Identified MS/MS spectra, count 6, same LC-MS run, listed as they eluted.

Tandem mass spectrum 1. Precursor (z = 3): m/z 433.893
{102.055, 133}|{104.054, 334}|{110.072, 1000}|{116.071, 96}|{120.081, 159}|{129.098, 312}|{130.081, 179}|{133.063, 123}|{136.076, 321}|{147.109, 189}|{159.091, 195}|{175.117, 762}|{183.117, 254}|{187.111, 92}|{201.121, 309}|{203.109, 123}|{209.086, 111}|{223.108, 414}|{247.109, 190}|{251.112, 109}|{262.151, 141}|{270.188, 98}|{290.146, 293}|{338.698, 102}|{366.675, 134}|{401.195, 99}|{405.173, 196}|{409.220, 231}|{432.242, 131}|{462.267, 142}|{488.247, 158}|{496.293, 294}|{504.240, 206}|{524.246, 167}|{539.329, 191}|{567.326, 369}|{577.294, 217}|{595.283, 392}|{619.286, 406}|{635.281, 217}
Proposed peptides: {"RLPEAHADYAR picked at isotope +1": 0.99}
Modified residues: none; Monoisotopic mass: 1297.6527 Da; Cleavages seen: 6 of 10; Precursor neutral mass: 1298.657 Da (M+1 peak); Residues the ladder does not order: R1-E4, Y9-A10
Interpreted peaks:
mz,ion
175.117,y(1)
409.220,y(3)
524.246,y(4)
595.283,y(5)
366.675,y(6) 2+
496.293,b(4)
567.326,b(5)
539.329,a(5)
102.055,immonium E
110.072,immonium H
136.076,immonium Y

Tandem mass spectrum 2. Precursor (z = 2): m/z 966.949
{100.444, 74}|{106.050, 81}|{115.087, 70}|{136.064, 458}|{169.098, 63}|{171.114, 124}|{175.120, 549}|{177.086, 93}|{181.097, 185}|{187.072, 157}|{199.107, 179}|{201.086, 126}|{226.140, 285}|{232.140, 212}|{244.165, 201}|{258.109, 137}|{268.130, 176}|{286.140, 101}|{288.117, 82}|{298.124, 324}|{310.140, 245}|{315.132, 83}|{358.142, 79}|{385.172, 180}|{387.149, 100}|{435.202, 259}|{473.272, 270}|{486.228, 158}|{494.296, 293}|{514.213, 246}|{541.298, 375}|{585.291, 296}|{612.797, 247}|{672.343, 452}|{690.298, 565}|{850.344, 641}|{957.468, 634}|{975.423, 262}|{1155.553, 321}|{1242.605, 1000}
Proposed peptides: {"KPEMVSPTSPTSPTEGEAS picked at isotope +1": 0.90}
Modified residues: none; Monoisotopic mass: 1930.8830 Da; Cleavages seen: 6 of 18; Precursor neutral mass: 1931.883 Da (M+1 peak); Residues the ladder does not order: K1-S6, P7-S9, P10-T11, P13-E17
Interpreted peaks:
mz,ion
106.050,y(1)
177.086,y(2)
690.298,y(7)
975.423,y(10)
672.343,b(6)
957.468,b(9)
1155.553,b(11)
1242.605,b(12)
288.117,y(3)-H2O
612.797,b(12)-H2O 2+
258.109,internal-GEA
268.130,internal-SPT-H2O
286.140,internal-SPT
358.142,internal-PEM
385.172,internal-PTEG
387.149,internal-EGEA
514.213,internal-PTEGE

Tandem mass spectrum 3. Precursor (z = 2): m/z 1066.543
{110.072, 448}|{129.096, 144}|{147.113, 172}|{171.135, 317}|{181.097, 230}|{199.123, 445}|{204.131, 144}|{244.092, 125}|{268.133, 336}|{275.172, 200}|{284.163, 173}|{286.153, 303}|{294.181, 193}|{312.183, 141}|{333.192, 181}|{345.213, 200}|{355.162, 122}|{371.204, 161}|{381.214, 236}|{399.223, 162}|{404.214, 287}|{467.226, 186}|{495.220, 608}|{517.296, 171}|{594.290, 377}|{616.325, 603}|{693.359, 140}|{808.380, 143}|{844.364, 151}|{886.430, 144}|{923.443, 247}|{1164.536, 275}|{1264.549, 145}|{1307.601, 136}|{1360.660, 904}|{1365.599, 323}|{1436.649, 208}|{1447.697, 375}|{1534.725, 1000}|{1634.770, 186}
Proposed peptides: {"VVSPTISSPVC[Methylthio]QEQLIEAGK picked at isotope +1": 0.99}
Modified residues: methylthio (MMTS) blocking on C11; Monoisotopic mass: 2130.0701 Da; Cleavages seen: 10 of 19; Precursor neutral mass: 2131.071 Da (M+1 peak); Residues the ladder does not order: V1-S3, P4-I6, P9-V10, C11-L15
Interpreted peaks:
mz,ion
147.113,y(1)
204.131,y(2)
275.172,y(3)
404.214,y(4)
517.296,y(5)
1164.536,y(10)
1360.660,y(12)
1447.697,y(13)
1534.725,y(14)
923.443,y(17) 2+
284.163,internal-VSP
399.223,internal-SPTI

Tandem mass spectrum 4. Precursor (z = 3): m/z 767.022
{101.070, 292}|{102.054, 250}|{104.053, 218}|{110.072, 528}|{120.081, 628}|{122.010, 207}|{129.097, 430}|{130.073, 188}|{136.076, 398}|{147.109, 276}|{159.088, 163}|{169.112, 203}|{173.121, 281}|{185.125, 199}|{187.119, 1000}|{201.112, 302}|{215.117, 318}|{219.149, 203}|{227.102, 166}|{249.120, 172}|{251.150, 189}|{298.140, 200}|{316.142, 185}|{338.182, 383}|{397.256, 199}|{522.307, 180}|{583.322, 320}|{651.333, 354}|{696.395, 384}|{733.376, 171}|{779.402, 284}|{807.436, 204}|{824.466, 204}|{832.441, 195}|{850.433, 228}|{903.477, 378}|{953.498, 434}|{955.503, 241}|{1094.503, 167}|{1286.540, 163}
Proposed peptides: {"SIHLAEQAEDC[Methylthio]TMQLADHIK": 0.99}
Modified residues: methylthio (MMTS) blocking on C11; Monoisotopic mass: 2298.0443 Da; Cleavages seen: 11 of 19; Precursor neutral mass: 2298.044 Da; Cleavage: one end was not made by the enzyme; Residues the ladder does not order: S1-H3, L4-A5, E9-D10, C11-T12, A16-D17, H18-K20
Interpreted peaks:
mz,ion
397.256,y(3)
583.322,y(5)
696.395,y(6)
824.466,y(7)
955.503,y(8)
338.182,b(3)
522.307,b(5)
651.333,b(6)
779.402,b(7)
850.433,b(8)
1094.503,b(10)
807.436,y(7)-NH3
832.441,b(8)-H2O
101.070,immonium Q
102.054,immonium E
104.053,immonium M
110.072,immonium H

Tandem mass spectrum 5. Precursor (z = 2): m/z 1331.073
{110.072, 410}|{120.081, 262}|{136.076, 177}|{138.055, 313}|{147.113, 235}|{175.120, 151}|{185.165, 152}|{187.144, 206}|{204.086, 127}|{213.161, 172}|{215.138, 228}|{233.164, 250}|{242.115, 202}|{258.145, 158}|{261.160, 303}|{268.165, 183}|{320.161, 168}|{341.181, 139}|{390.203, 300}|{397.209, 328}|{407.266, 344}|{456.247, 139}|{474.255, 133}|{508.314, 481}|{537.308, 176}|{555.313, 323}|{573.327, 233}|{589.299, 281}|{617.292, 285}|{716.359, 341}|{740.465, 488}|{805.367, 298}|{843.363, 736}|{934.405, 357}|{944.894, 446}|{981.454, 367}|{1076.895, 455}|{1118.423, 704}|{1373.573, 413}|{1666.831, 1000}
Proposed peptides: {"LFEFMHETHDGVQDMAC[Methylthio]DTFIK picked at isotope +1": 0.90}
Modified residues: methylthio (MMTS) blocking on C17; Monoisotopic mass: 2659.1215 Da; Cleavages seen: 10 of 21; Precursor neutral mass: 2660.131 Da (M+1 peak); Residues the ladder does not order: L1-F2, F4-H6, T8-D10, G11-M15, C17-D18, F20-I21
Interpreted peaks:
mz,ion
147.113,y(1)
407.266,y(3)
508.314,y(4)
843.363,y(7)
1373.573,y(12)
261.160,b(2)
390.203,b(3)
805.367,b(6)
934.405,b(7)
944.894,b(16) 2+
1076.895,b(18) 2+
1118.423,b(19)-H2O 2+
233.164,a(2)
110.072,immonium H
120.081,immonium F

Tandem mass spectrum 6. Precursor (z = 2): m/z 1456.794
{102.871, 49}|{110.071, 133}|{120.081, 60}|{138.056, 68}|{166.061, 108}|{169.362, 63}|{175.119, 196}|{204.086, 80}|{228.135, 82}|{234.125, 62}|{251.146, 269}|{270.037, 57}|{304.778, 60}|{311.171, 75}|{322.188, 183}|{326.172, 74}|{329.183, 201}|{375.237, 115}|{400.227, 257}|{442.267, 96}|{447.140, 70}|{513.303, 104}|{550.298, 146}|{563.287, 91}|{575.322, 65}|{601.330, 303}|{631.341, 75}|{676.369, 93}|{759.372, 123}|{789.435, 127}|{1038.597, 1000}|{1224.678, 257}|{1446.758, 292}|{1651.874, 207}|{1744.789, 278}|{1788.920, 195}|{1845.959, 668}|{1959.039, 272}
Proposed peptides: {"LTNLAYLYLGHNALESVPLNLPESLR picked at isotope +2": 0.90}
Modified residues: none; Monoisotopic mass: 2909.5651 Da; Cleavages seen: 12 of 25; Precursor neutral mass: 2911.573 Da (M+2 peak); Residues the ladder does not order: L1-N3, L7-Y8, G10-H11, N12-E15, S16-V17, P18-L21, P22-E23, S24-L25
Interpreted peaks:
mz,ion
175.119,y(1)
375.237,y(3)
601.330,y(5)
1038.597,y(9)
1224.678,y(11)
1651.874,y(15)
1845.959,y(17)
1959.039,y(18)
329.183,b(3)
442.267,b(4)
513.303,b(5)
676.369,b(6)
311.171,b(3)-H2O
1446.758,p-H2O 2+
228.135,internal-NL
110.071,immonium H

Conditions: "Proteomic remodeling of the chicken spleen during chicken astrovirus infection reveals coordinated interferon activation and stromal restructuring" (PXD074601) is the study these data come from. Species sampled: Gallus gallus. Experimental condition: strain: specific-pathogen-free White Leghorn; material: spleen; time: 4 days post-infection. Enzymatic digestion was performed using trypsin. Mass spectrometer used: Q Exactive.